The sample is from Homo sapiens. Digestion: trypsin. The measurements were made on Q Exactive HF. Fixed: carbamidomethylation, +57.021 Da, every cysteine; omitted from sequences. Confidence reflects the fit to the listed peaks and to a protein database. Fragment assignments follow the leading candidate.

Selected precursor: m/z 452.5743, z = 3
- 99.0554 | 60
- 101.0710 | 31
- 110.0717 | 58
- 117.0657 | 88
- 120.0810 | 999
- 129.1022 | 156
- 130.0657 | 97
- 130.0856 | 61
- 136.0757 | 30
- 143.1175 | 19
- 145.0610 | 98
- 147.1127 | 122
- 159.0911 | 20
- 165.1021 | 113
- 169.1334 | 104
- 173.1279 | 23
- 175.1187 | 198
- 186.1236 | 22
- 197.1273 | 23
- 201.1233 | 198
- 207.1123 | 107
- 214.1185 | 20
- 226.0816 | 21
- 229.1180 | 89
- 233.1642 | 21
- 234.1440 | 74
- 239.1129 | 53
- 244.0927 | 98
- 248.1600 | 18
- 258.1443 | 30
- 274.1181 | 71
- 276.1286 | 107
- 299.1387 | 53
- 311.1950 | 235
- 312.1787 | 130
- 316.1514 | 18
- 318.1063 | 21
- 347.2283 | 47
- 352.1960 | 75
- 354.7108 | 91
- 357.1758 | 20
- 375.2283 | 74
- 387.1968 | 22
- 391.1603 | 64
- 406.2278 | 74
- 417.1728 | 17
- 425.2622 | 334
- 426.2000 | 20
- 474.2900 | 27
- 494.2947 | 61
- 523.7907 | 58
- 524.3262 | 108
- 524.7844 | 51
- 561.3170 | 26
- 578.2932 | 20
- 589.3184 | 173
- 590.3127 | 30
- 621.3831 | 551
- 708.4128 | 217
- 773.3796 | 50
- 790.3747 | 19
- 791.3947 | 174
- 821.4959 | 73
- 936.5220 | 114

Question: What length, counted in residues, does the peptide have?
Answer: The peptide has 12 residues.

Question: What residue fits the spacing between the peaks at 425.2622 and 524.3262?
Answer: The gap is 99.0640, which matches valine (V), residue mass 99.0684.

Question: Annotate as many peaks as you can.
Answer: 175.1187 y1, 312.1787 y2, 425.2622 y3, 524.3262 y4, 621.3831 y5, 311.1950 y5^2, 708.4128 y6, 354.7108 y6^2, 821.4959 y7, 936.5220 y8, 145.0610 b2, 523.7907 y9-H2O^2, 274.1181 b3-H2O, 117.0657 a2, 169.1334 int(PV-CO), 173.1279 int(LS-CO), 197.1273 int(PV), 201.1233 int(LS), 229.1180 int(DL), 244.0927 int(QD), 316.1514 int(DLS), 357.1758 int(QDL), 391.1603 int(FQD), 101.0710 imm(Q), 110.0717 imm(H), 120.0810 imm(F)

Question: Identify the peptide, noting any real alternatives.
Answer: GSFQDLSPVIHR
Posterior probability: 0.99